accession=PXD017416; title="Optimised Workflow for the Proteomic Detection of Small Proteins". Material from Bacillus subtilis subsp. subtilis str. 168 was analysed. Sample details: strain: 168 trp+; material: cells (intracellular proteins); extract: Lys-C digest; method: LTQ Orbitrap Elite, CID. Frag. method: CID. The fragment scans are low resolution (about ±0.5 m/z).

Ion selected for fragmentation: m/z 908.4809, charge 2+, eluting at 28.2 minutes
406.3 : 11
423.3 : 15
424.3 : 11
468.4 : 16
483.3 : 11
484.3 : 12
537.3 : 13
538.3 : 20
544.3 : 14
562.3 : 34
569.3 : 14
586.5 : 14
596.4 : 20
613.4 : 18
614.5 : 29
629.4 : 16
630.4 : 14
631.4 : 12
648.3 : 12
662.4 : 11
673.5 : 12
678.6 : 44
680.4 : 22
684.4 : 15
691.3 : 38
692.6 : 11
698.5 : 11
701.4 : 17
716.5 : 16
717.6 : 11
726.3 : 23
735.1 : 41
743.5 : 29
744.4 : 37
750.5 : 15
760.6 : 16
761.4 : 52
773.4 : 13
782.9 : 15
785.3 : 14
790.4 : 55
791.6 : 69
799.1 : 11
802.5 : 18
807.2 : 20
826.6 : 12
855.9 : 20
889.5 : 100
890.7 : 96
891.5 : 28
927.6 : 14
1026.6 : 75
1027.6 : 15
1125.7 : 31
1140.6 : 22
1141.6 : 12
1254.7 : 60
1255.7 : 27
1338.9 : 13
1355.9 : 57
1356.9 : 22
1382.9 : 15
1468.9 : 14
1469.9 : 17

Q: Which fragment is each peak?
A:
* 562.3 = y6
* 691.3 = y7
* 889.5 = y9
* 1026.6 = y10
* 1140.6 = y11
* 1254.7 = y12
* 1355.9 = y13
* 678.6 = y13++
* 1468.9 = y14
* 735.1 = y14++
* 791.6 = y15++
* 927.6 = b8
* 1125.7 = b10
* 648.3 = a6
* 544.3 = b5-H2O or y6-H2O
* 773.4 = b7-NH3 or y8-NH3
* 790.4 = y8 or b7
* 1027.6 = y10 iso1
* 1141.6 = y11 iso1
* 1255.7 = y12 iso1
* 1356.9 = y13 iso1

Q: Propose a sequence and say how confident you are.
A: AYIITNNHVVEGASSLK
Confidence in the match: 99%
Also possible: none

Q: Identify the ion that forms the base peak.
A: The peak at m/z 889.5 is assigned to y9, which represents the last 9 residues (VVEGASSLK), charge 1+.

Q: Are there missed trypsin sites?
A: There are none.

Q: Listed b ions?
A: b8 and b10.

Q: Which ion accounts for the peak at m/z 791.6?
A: What appears at m/z 791.6 is y15++, namely the last 15 residues (IITNNHVVEGASSLK), charge 2+.